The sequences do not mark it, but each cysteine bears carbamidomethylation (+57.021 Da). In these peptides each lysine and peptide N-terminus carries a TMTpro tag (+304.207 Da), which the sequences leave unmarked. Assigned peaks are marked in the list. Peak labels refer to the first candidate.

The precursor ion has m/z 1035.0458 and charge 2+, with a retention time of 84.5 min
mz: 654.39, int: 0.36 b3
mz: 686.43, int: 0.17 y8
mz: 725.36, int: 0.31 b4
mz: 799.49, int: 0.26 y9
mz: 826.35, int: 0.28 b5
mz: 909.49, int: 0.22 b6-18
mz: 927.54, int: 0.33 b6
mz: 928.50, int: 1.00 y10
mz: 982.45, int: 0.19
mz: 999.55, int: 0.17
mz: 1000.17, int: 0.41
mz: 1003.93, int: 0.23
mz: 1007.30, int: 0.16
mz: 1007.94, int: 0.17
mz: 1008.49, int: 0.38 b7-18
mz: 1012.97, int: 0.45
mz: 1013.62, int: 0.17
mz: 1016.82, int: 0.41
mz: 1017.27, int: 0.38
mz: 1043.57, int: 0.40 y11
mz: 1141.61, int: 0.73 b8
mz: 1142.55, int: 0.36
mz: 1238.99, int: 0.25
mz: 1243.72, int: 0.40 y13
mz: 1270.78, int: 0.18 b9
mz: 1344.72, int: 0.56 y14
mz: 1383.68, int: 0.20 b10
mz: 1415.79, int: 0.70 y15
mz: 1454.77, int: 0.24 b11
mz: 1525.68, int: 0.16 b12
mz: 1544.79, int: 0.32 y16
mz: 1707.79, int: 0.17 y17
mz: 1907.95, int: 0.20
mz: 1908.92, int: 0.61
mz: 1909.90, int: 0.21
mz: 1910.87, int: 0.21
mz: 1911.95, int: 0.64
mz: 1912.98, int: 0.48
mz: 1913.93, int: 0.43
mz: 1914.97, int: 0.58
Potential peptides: {"GYEATTVDEIAAAAGVAR": 0.99}
Modified residues: only the fixed ones | Formula: C83[13C]7H146N22[15N]2O31 | Cleavages seen: 12 of 17 | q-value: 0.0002 | Observed mass: 2068.077 Da

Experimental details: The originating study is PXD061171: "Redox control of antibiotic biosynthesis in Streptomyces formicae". Material from Streptomyces formicae was analysed. Enzymatic digestion was performed using trypsin. Measured on Orbitrap Eclipse (CID). MS2 resolution: low (0.5 m/z tolerance).